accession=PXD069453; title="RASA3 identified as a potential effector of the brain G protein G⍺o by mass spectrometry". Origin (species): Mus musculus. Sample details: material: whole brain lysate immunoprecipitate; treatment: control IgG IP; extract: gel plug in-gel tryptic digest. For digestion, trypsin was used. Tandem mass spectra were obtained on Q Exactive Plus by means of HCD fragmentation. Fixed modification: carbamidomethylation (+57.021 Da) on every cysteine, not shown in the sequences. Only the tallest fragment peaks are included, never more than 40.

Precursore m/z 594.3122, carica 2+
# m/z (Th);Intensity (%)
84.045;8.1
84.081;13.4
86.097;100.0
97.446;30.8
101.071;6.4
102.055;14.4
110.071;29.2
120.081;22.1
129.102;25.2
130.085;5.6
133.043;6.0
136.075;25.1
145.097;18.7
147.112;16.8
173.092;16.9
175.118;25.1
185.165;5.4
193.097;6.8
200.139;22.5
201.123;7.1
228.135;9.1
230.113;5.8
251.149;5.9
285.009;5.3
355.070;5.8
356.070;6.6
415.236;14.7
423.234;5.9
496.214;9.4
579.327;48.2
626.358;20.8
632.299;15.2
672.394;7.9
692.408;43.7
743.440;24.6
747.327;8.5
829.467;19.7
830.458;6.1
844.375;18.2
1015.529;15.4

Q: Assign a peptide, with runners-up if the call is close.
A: TAGEHLGVTFR
Confidence: 0.99

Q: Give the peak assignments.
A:
m/z 84.045: imm E-H2O
m/z 86.097: imm L/I
m/z 102.055: imm E
m/z 110.071: imm H
m/z 120.081: imm F
m/z 145.097: a2
m/z 173.092: b2
m/z 175.118: y1
m/z 201.123: VT internal
m/z 230.113: b3
m/z 251.149: HL internal
m/z 415.236: y7++
m/z 423.234: y3
m/z 496.214: b5
m/z 579.327: y5
m/z 692.408: y6
m/z 829.467: y7
m/z 1015.529: y9

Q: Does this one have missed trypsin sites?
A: None were missed.

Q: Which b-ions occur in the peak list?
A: b2, b3 and b5.

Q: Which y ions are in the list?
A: y1, y3, y5, y6, y7 and y9.